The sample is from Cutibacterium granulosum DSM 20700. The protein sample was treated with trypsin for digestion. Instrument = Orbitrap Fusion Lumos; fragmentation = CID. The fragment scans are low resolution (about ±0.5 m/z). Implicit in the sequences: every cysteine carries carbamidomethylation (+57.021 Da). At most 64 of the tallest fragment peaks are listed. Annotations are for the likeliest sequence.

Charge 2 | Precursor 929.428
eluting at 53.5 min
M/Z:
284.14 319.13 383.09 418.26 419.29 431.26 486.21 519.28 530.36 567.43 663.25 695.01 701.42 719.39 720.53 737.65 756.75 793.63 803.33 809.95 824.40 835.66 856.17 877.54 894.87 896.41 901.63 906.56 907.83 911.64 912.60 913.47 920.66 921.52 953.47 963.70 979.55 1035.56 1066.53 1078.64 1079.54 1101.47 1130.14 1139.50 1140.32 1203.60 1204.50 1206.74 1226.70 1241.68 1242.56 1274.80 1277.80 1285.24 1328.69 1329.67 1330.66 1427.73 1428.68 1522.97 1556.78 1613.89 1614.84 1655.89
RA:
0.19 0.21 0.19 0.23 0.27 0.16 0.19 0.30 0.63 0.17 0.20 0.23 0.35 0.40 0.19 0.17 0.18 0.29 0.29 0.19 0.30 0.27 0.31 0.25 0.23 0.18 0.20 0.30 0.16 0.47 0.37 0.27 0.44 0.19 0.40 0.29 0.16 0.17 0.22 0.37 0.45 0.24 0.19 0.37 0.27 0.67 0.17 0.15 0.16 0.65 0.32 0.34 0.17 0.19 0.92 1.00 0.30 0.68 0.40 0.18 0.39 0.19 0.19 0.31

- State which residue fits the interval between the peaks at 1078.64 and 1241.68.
  Delta = 163.04; match: tyrosine (Y) (residue mass 163.06).

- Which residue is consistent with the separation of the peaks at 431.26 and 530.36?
  The peaks are 99.10 apart, matching valine (V) with residue mass 99.07.

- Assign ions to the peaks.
  284.14 [b3-H2O], 319.13 [y3], 418.26 [y4], 431.26 [b4], 519.28 [y5], 530.36 [b5], 701.42 [y7-H2O], 719.39 [y7], 720.53 [y7+i], 856.17 [y16(2+)], 877.54 [b8-H2O], 920.66 [parent-H2O(2+)], 1078.64 [y10], 1139.50 [b10], 1140.32 [b10+i], 1226.70 [b11], 1241.68 [y11], 1242.56 [y11+i], 1328.69 [y12], 1427.73 [y13], 1428.68 [y13+i], 1556.78 [y14], 1613.89 [y15], 1614.84 [y15+i]

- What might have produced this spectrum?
  * FPGEVSYDEDSITVDGK, probability 99%

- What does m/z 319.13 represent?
  The ion observed at m/z 319.13 is y3. It represents the last 3 residues (DGK), charge 1+.

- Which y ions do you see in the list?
  y3, y4, y5, y7, y10, y11, y12, y13, y14, y15 and y16.